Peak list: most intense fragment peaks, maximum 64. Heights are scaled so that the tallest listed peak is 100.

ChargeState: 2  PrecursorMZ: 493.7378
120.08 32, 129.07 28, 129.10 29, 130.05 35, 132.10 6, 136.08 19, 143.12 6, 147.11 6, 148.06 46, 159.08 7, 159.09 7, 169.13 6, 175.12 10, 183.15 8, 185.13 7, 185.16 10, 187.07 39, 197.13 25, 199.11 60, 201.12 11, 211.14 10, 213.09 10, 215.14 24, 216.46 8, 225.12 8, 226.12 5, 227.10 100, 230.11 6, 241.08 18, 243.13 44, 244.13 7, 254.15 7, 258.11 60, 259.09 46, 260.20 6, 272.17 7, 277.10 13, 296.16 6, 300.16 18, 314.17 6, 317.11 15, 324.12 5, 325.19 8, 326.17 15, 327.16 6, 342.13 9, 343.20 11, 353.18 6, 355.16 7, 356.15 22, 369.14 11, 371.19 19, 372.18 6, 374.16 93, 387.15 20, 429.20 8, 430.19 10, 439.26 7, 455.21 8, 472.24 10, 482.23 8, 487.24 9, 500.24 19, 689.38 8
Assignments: y1 148.06 | y2 277.10 | y3 374.16 | y4 487.24 | b2 129.07 | b3 258.11 | b4 371.19 | b5 500.24 | y1-H2O 130.05 | y2-H2O 259.09 | y3-H2O 356.15 | b4-H2O 353.18 | b5-H2O 482.23 | a3 230.11 | a4 343.20 | a5 472.24 | int GEI 300.16 | int EIE 372.18 | int GEIE 429.20
Peptide: AGEIEIPEE (prob. 99%)
Formula: C42H67N9O18

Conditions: Recorded for this sample: organism: Alternaria alternata; material: resting conidia. Protein digestion was performed with trypsin. Measurements were performed with Q Exactive as the instrument.